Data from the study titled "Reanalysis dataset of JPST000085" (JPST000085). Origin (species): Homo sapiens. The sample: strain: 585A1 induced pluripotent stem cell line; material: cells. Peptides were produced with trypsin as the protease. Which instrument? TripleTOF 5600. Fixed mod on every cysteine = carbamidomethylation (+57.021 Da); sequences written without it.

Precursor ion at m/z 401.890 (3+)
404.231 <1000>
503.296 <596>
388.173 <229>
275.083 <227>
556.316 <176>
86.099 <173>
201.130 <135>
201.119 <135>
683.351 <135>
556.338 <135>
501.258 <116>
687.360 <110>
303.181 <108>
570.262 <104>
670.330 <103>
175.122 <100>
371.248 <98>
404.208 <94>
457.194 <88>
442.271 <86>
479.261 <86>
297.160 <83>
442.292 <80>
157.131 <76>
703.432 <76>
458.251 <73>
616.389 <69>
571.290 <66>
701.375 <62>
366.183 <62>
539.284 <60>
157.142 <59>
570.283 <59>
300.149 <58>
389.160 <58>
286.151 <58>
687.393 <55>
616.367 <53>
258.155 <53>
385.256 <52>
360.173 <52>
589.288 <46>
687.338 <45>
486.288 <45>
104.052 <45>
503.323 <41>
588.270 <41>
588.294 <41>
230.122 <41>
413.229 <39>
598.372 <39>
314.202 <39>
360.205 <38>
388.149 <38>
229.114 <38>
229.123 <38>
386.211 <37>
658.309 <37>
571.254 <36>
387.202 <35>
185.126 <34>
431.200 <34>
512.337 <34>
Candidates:
1. NCIISLVTQR: 0.99
Modified residues: only the fixed ones; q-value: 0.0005; From protein: Exosome complex component RRP4 (EXOSC2, Q13868); Residues: 239-248; Protein's organism: Homo sapiens; Stretches of unproven order: N1-C2
Fragment ions:
mz,ion
404.231,y3
503.296,y4
388.173,b3
275.083,b2
86.099,L/I immonium
683.351,b6-H2O
501.258,b4
303.181,y2
175.122,y1
442.271,int. LVTQ
703.432,y6
616.389,y5
701.375,b6
570.283,b5-H2O
286.151,y2-NH3
360.173,a3
588.294,b5
598.372,y5-H2O
386.211,y3-H2O
571.254,b5-NH3
387.202,y3-NH3